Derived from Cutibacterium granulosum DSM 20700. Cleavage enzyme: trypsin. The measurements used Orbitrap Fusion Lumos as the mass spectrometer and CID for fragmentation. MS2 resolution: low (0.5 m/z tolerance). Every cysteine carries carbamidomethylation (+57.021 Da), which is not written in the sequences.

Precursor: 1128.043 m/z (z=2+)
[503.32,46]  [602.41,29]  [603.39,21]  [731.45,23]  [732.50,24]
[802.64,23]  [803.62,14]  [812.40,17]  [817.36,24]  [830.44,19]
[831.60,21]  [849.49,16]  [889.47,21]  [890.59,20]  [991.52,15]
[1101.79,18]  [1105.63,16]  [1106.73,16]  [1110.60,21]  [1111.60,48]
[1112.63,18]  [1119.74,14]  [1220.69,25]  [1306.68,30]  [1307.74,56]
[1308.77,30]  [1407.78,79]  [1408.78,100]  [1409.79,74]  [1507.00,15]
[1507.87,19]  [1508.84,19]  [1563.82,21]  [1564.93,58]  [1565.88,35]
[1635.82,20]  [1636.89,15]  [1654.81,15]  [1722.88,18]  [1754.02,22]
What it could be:
1. MSLTTSAGVTSNDTSAEVTQVR [90%]
Modified residues: none; Chemical formula: C90H155N27O38S; Calculated monoisotopic mass: 2254.0747 Da; Bond coverage: 9 of 21; Protein match: mannose-6-phosphate isomerase (H641_03148, U1GKR4); Organism: Cutibacterium granulosum; Measured neutral mass: 2254.071 Da; Residues the ladder does not order: M1-A7, G8-V9, S11-N12, D13-T14, T19-R22
Fragment assignments:
503.32	y4
602.41	y5
731.45	y6
802.64	y7
803.62	y7 isotope
830.44	b9-H2O
889.47	y8
1105.63	y10
1306.68	y12
1407.78	y13
1563.82	y15
1635.82	b17-H2O
1636.89	b17-H2O isotope